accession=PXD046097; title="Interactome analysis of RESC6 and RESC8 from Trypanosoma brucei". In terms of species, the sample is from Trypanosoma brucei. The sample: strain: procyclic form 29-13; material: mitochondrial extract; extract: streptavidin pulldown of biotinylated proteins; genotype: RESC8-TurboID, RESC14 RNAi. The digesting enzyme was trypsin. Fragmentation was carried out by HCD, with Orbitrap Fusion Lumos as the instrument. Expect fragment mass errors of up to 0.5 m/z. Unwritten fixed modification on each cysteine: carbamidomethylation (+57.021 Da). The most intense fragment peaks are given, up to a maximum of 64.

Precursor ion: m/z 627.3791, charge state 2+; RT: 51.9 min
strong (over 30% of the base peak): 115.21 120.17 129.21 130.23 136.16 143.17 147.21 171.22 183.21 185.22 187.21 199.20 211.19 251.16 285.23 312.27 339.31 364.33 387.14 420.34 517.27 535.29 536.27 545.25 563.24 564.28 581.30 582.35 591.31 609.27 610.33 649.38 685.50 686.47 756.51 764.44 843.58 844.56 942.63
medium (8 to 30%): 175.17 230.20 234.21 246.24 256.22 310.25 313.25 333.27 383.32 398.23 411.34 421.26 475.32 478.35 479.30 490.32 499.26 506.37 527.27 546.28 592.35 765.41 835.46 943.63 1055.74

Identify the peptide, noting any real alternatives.
TPLVSAPLGALSK
Confidence in the match: almost certain, 99%
Not ruled out: n/a

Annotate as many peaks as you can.
147.21 = y1 | 234.21 = y2 | 475.32 = y5 | 685.50 = y7 | 756.51 = y8 | 843.58 = y9 | 942.63 = y10 | 1055.74 = y11 | 199.20 = b2 | 312.27 = b3 | 411.34 = b4 | 129.21 = y1-H2O | 171.22 = a2 | 383.32 = a4 | 686.47 = y7 isotope | 844.56 = y9 isotope | 943.63 = y10 isotope

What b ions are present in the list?
b2, b3 and b4.

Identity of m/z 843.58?
It is y9 at m/z 843.58: the last 9 residues (SAPLGALSK), charge 1+.